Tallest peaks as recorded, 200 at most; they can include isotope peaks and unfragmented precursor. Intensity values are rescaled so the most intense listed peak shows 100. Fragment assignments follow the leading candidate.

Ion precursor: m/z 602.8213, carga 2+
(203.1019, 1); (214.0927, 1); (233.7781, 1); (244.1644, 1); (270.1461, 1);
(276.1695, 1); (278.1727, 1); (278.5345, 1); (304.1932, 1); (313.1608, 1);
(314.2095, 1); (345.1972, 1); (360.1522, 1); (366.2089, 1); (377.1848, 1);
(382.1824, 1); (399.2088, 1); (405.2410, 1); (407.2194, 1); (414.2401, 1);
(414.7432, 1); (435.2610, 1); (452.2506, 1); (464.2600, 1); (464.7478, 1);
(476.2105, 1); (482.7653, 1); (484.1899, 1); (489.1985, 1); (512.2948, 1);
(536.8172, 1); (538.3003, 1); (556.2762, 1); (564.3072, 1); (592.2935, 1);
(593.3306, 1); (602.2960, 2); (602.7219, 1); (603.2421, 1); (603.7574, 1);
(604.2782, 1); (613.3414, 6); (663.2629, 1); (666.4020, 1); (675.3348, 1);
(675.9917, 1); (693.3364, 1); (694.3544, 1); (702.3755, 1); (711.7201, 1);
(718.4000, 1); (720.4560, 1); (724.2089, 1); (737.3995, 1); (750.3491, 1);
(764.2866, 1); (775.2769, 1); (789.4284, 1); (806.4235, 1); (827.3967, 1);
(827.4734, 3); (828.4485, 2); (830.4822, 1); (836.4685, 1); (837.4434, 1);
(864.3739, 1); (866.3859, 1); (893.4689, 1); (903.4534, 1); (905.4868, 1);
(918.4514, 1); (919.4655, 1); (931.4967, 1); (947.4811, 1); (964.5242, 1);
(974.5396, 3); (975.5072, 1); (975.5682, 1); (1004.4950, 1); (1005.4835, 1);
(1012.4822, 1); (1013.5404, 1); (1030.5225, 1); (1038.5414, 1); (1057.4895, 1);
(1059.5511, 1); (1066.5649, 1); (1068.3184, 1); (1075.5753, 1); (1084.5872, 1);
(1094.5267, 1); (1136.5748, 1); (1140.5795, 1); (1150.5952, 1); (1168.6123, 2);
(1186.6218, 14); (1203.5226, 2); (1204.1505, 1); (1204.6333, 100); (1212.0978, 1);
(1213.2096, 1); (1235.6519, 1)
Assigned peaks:
mz,ion
399.2088,y3 +SHR
512.2948,y4 +L
613.3414,y5 +T
827.4734,y6 +K(hib)
414.2401,y6^2
974.5396,y7 +F
1075.5753,y8 +T
538.3003,y8^2
592.2935,b4
693.3364,b5 +T
806.4235,b6 +L
893.4689,b7 +S
1030.5225,b8 +H
382.1824,y3-17
405.2410,y6-18^2
360.1522,b3-18
675.3348,b5-18
203.1019,a2
1204.6333,precursor
Match: ETFK(hib)TLSHR
Posterior probability: 0.40
Runners-up: none close

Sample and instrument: The analysed material came from Mus musculus. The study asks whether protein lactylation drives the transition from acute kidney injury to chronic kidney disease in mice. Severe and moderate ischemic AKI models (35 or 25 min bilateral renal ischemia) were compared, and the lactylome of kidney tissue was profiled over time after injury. Conditions of this sample: material: kidney. The protein sample was treated with trypsin for digestion. Recorded on timsTOF Pro. Note that fragments of known charge are reported as if singly charged.